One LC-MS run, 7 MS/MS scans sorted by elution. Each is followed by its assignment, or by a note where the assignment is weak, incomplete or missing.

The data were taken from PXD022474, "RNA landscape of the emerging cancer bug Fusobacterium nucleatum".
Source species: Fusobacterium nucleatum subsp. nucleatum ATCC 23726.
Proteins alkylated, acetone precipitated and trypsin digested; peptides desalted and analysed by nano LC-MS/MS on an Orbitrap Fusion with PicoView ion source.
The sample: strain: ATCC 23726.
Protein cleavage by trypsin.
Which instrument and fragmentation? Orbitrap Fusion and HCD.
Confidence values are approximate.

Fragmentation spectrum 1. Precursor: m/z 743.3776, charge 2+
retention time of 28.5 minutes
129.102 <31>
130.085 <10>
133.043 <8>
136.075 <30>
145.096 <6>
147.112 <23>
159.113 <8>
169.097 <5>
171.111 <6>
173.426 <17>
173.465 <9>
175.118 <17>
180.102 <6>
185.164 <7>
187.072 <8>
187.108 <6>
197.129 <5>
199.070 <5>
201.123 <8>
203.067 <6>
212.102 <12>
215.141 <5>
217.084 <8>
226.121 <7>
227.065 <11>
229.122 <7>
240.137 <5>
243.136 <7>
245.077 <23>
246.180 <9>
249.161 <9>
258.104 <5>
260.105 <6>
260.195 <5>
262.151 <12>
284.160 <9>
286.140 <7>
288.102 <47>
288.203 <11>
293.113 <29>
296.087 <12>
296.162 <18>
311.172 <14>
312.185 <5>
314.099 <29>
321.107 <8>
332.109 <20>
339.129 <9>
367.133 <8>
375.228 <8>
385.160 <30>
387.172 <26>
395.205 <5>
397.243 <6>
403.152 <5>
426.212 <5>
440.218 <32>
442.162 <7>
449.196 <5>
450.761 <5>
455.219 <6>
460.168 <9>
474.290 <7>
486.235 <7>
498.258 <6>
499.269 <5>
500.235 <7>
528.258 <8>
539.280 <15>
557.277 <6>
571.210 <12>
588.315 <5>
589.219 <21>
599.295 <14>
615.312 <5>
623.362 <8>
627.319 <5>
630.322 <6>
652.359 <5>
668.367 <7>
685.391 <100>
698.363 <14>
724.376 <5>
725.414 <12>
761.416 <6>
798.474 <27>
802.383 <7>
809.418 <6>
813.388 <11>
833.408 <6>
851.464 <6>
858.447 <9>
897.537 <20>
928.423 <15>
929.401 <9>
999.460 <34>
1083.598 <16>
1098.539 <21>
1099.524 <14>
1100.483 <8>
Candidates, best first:
1) [Acetyl]-SDSAGEVIPNVEVK 85%
Calculated monoisotopic mass: 1484.7359 Da
Backbone bonds with an ion: 11 of 13
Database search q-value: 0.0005
Protein match: AMP-binding enzyme (HMPREF0397_1293, D5RDK8)
Peak assignments:
129.102: y1-H2O
130.085: y1-NH3
147.112: y1
217.084: a2
227.065: b2-H2O
245.077: b2
246.180: y2
286.140: int. GEV
311.172: int. PNV
314.099: b3-H2O
332.109: b3
375.228: y3
403.152: b4
440.218: int. PNVE
442.162: b5-H2O
460.168: b5
474.290: y4
539.280: int. PNVEV
571.210: b6-H2O
589.219: b6
668.367: y6-NH3
685.391: y6
798.474: y7
897.537: y8
1083.598: y10

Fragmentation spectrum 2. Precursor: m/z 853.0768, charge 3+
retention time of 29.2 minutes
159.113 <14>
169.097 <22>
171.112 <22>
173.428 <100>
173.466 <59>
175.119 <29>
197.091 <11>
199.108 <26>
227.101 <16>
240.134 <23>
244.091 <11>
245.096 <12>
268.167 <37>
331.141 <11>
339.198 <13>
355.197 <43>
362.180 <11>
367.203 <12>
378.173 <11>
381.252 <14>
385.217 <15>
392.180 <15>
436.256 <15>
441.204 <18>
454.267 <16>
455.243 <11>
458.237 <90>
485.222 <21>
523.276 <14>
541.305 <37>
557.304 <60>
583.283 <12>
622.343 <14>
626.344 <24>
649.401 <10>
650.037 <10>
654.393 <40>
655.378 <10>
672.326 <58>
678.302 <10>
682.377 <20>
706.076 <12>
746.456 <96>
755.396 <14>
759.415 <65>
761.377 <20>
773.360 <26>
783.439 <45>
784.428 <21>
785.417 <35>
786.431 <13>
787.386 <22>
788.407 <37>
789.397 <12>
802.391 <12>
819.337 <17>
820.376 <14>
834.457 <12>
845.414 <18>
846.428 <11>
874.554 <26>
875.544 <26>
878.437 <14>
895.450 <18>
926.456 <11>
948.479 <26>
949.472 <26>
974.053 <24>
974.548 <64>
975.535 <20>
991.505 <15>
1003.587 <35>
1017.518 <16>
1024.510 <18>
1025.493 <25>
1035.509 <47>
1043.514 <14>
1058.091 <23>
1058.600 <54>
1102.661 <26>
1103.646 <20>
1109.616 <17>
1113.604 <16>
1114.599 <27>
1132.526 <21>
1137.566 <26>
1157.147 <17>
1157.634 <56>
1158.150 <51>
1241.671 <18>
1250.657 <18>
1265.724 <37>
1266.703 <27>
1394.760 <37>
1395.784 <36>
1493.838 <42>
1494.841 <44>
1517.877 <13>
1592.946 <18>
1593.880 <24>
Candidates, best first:
1) RVEGVIESM[Oxidation]DQNFSYLDVPGER isolated at M+1 98%
Calculated monoisotopic mass: 2555.1962 Da
Backbone bonds with an ion: 13 of 21
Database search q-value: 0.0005
Protein match: 4-hydroxy-3-methylbut-2-enyl diphosphate reductase (ispH, Q8RI52)
Peak assignments:
175.119: y1
367.203: b3-H2O
385.217: b3
392.180: int. YLD
441.204: y4-NH3
458.237: y4
541.305: b5
557.304: y5
583.283: y10-NH3^2
654.393: b6
672.326: y6
783.439: b7
785.417: y7
948.479: y8
1017.518: b9
1035.509: y9
1132.526: b10

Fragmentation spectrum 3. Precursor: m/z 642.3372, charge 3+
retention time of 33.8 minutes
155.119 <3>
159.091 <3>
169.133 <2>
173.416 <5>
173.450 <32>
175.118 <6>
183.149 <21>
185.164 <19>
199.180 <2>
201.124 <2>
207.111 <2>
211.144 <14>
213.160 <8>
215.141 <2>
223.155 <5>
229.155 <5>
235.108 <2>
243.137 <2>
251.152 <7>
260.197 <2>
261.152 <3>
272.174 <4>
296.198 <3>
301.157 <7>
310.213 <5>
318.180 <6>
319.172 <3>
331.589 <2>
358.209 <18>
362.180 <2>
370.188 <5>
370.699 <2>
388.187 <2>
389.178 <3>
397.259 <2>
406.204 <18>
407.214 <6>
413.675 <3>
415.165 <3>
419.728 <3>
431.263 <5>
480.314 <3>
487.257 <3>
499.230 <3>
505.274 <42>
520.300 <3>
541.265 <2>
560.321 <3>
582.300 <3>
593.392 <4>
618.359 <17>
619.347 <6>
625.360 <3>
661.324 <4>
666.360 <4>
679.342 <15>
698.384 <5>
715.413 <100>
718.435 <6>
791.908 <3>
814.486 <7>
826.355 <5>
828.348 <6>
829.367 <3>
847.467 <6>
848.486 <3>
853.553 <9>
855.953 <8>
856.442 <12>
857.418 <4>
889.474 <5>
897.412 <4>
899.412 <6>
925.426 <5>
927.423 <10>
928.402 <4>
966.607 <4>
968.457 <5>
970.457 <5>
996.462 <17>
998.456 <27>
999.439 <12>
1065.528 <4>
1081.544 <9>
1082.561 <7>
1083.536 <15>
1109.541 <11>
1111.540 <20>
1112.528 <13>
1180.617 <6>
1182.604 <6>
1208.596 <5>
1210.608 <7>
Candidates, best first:
1) LVESYPDVAIVPIVSSGR with an aluminium ion in place of three protons (+23.958 Da); the site is not settled 90%
Protein match: Oxidoreductase, 2-nitropropane dioxygenase family protein (HMPREF0397_0307, D5RAS2)
Peak assignments:
175.118: y1
183.149: int. PI-CO
185.164: a2
211.144: int. PI
213.160: b2
301.157: y3-H2O
310.213: int. IVP
319.172: y3
358.209: y7^2
388.187: y4-H2O
389.178: y4-NH3
406.204: y4
487.257: y5-H2O
505.274: y5
618.359: y6
698.384: y7-NH3
715.413: y7
814.486: y8
828.348: b7
998.456: b9
1083.536: a10
1111.540: b10
1182.604: a11
1210.608: b11

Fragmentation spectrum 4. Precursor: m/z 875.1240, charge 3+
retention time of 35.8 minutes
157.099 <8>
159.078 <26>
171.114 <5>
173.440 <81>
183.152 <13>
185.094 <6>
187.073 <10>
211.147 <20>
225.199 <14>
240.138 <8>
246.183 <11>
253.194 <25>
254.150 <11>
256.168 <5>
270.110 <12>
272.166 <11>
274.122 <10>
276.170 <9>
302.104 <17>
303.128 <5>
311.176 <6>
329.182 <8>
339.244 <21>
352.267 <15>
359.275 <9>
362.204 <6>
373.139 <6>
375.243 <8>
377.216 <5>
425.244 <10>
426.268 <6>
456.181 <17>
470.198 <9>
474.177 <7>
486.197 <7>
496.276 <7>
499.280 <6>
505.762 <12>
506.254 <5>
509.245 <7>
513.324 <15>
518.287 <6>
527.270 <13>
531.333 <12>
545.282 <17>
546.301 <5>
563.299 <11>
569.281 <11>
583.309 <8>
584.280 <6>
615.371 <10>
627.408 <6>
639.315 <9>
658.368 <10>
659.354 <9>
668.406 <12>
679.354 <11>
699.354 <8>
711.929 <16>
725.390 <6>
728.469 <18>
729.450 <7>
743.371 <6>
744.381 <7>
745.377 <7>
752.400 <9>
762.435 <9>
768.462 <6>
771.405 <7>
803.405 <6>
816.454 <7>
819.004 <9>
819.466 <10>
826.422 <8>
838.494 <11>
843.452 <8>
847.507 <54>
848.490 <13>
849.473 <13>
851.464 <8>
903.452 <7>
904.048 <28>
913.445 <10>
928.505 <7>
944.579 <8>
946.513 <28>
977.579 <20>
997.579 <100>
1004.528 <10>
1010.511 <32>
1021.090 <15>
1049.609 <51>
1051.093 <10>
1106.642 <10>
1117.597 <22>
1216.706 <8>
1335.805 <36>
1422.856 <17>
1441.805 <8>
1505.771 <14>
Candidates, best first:
1) DADATIGVFKVPLVDAPSFGIM[Oxidation]NTK isolated at M+1 99%
Calculated monoisotopic mass: 2621.3411 Da
Backbone bonds with an ion: 13 of 24
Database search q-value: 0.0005
Protein match: Glucose-1-phosphate adenylyltransferase (glgC, Q8RF63)
Peak assignments:
159.078: a2
187.073: b2
302.104: b3
362.204: y3
373.139: b4
456.181: b5-H2O
474.177: b5
505.762: y9^2
509.245: y4
639.315: y12-H2O^2
679.354: y6
743.371: b8
744.381: y14-H2O^2
771.405: b15^2
826.422: y7
913.445: y8
946.513: y9-CH4SO
1010.511: y9
1117.597: b11
1505.771: y14

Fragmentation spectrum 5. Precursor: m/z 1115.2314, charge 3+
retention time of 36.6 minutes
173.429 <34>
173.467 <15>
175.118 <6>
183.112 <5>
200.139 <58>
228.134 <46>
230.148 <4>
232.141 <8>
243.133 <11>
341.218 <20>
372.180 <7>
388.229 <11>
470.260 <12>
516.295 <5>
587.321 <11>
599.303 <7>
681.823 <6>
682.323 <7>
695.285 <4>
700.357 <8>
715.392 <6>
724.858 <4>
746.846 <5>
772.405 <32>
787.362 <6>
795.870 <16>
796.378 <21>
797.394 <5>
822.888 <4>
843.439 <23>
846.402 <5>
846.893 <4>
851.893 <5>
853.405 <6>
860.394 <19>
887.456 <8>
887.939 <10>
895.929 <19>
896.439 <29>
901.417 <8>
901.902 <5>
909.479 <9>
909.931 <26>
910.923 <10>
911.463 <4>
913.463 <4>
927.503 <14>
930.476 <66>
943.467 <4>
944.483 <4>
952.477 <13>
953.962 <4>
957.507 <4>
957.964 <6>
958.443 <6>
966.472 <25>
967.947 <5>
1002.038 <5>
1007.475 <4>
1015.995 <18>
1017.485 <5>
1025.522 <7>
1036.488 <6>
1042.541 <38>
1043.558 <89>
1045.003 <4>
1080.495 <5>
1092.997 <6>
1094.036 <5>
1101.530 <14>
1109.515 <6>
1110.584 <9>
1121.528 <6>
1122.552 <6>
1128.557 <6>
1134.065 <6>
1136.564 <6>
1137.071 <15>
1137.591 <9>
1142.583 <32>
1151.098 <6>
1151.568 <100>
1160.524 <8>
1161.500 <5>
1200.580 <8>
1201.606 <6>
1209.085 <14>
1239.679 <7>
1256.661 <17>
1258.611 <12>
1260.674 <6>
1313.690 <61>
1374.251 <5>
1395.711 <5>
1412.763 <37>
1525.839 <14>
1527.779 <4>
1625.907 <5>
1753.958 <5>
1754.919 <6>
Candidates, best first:
1) NILEETKVDPANIDEVIVGNVLSAGQAQGVGR with a calcium ion in place of two protons (+37.947 Da); the site is not settled 90%
Protein match: Acetyl-CoA C-acetyltransferase (atoB, D5RE94)
Peak assignments:
175.118: y1
200.139: a2
228.134: b2
230.148: int. TK
232.141: y2
243.133: int. LE
341.218: b3
388.229: y4
470.260: b4
516.295: y5
587.321: y6
599.303: b5
700.357: b6
715.392: y7
772.405: y8
787.362: b14-NH3^2
795.870: b14^2
796.378: b14^2 M+1
843.439: y9
860.394: b15^2
901.417: b16-NH3^2
909.931: b16^2
913.463: y10-NH3
927.503: b8
930.476: y10
953.962: y19^2
957.964: b17-NH3^2
966.472: b17^2
1007.475: b18-NH3^2
1015.995: b18^2
1025.522: b9-NH3
1042.541: b9
1043.558: y11
1094.036: y22-H2O^2
1101.530: b20^2
1122.552: b10-NH3
1142.583: y23-H2O^2
1151.568: y23^2
1200.580: y24-NH3^2
1209.085: y24^2
1256.661: y13
1258.611: y25^2
1313.690: y14
1395.711: y15-NH3
1412.763: y15
1525.839: y16
1753.958: y18

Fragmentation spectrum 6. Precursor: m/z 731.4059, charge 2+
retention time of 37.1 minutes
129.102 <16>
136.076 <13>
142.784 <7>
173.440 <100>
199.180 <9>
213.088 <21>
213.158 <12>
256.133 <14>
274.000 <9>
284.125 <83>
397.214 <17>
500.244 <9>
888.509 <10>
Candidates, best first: no peptide assigned

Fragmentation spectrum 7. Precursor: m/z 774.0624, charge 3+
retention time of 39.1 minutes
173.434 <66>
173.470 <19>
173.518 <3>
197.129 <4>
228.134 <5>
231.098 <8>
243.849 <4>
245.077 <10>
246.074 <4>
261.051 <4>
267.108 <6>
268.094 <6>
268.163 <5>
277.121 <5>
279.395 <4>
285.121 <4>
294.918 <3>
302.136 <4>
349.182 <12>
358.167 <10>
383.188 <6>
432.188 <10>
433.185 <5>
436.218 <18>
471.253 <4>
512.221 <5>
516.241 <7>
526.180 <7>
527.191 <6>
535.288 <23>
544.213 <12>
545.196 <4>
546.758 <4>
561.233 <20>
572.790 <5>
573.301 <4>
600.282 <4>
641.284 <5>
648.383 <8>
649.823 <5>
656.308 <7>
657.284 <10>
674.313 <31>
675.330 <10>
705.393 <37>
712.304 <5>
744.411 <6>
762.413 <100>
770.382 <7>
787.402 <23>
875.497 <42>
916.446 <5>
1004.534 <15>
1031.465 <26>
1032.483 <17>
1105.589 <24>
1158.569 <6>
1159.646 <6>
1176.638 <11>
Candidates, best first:
1) [Acetyl]-QNFELLEDLATEIGGIVSSSR 85%
Calculated monoisotopic mass: 2319.1594 Da
Backbone bonds with an ion: 16 of 20
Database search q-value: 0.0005
Protein match: Electron transfer flavoprotein FAD-binding domain protein (etfA, D5RDU7)
Peak assignments:
228.134: int. IGG
231.098: int. TE
245.077: int. ED
267.108: b2-H2O
268.094: b2-NH3
277.121: int. FE
285.121: b2
302.136: int. ATE
349.182: y3
432.188: b3
436.218: y4
535.288: y5
544.213: b4-NH3
561.233: b4
656.308: b5-H2O
657.284: b5-NH3
674.313: b5
705.393: y7
744.411: y8-H2O
762.413: y8
770.382: b6-NH3
787.402: b6
875.497: y9
916.446: b7
1004.534: y10
1031.465: b8
1105.589: y11
1176.638: y12